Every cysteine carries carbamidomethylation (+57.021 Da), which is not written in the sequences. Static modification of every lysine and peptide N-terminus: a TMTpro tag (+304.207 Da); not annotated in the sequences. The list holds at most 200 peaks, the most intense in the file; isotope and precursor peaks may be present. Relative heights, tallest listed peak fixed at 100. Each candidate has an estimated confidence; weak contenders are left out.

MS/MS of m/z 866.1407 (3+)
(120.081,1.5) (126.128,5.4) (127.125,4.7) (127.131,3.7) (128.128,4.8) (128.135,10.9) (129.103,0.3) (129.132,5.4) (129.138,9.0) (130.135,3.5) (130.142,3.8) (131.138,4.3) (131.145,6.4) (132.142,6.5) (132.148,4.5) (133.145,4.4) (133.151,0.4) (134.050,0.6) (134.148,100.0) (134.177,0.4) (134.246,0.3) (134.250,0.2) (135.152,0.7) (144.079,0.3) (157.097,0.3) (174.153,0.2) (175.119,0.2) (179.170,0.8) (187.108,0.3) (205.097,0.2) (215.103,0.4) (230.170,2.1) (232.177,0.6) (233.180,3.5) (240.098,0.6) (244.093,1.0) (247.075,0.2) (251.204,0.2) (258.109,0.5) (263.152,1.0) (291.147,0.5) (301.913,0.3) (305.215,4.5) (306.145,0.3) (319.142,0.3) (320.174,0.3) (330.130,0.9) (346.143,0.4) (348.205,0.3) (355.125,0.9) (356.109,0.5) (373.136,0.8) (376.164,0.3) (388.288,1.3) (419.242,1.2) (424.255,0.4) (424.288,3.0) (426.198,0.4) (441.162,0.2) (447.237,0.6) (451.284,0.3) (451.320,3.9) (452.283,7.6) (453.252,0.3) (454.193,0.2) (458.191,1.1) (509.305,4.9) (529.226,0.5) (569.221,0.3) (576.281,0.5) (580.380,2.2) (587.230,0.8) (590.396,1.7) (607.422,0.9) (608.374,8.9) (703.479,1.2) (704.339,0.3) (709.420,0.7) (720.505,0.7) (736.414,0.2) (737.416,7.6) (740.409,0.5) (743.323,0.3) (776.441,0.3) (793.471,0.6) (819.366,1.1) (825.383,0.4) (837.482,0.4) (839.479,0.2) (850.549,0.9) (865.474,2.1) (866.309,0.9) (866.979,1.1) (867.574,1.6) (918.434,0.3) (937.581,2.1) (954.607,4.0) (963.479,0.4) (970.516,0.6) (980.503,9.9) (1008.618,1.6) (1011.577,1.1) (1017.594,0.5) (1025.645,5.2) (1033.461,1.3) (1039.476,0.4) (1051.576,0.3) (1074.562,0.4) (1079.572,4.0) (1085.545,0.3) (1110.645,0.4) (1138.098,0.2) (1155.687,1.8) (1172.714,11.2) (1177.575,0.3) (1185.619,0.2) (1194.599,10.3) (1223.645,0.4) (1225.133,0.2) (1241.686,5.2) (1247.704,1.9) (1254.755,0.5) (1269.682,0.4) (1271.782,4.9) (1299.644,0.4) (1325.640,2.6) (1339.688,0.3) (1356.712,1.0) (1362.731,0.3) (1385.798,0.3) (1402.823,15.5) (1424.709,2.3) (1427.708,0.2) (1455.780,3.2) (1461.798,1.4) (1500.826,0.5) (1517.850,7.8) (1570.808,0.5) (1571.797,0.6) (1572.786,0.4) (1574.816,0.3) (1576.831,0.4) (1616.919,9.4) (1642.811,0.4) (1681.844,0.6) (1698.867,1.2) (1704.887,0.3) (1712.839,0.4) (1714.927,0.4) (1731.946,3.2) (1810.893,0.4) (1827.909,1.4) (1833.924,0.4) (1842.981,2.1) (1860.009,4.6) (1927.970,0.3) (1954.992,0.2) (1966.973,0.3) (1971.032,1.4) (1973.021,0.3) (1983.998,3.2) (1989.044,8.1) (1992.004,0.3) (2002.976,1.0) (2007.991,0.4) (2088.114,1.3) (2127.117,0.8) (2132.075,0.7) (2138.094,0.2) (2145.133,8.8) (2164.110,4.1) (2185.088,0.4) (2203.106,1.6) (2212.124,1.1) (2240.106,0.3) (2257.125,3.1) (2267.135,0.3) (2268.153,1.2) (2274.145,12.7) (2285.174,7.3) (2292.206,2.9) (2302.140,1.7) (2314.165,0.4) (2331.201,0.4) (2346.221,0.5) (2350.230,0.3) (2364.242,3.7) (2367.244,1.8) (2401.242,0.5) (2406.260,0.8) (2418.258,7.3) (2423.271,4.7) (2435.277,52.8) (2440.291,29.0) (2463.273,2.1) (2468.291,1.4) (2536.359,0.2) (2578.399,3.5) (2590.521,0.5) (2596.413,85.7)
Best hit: FGVEQDVDMVFASFIRK (confidence 0.99)
Calculated monoisotopic mass: 2595.4016 Da
Precursor error: -0.5 ppm
Matched intensity: 67%
Cleavages seen: 15 of 16
Order not fixed by the main ion series: S13-F14
Marked peaks: 451.32 [y1], 607.42 [y2], 720.51 [y3], 954.61 [y5], 1025.65 [y6], 1172.71 [y7], 1271.78 [y8], 1402.82 [y9], 1517.85 [y10], 1616.92 [y11], 1731.95 [y12], 1860.01 [y13], 1989.04 [y14], 2088.11 [y15], 2145.13 [y16], 452.28 [b1], 509.31 [b2], 608.37 [b3], 737.42 [b4], 980.50 [b6], 1079.57 [b7], 1194.60 [b8], 1325.64 [b9], 1424.71 [b10], 1642.81 [b12], 590.40 [y2-NH3], 703.48 [y3-NH3], 850.55 [y4-NH3], 937.58 [y5-NH3], 1008.62 [y6-NH3], 1155.69 [y7-NH3], 1254.76 [y8-NH3], 1385.80 [y9-NH3], 1500.83 [y10-NH3], 1714.93 [y12-NH3], 1842.98 [y13-NH3], 1971.03 [y14-H2O], 2127.12 [y16-H2O], 963.48 [b6-NH3], 1177.58 [b8-NH3], 424.29 [a1], 580.38 [a3], 709.42 [a4], 1051.58 [a7], 2596.41 [precursor], 306.15 [internal FAS], 330.13 [internal DVD], 346.14 [internal VDM], 355.13 [internal EQD-H2O], 373.14 [internal EQD], 458.19 [internal QDVD], 120.08 [F immonium], 305.22 [cleaved tag], 126.13 [reporter ion], 127.13 [reporter ion], 127.13 [reporter ion], 128.13 [reporter ion], 128.14 [reporter ion], 129.13 [reporter ion], 129.14 [reporter ion], 130.14 [reporter ion], 130.14 [reporter ion], 131.14 [reporter ion], 131.15 [reporter ion], 132.14 [reporter ion], 132.15 [reporter ion], 133.15 [reporter ion], 133.15 [reporter ion], 134.15 [reporter ion], 135.15 [reporter ion]

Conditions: Experimental condition: organism: Homo sapiens; strain: H1299; material: cells. The peptides come from proteins digested with trypsin. The mass spectrometer used for acquisition was Q Exactive HF-X.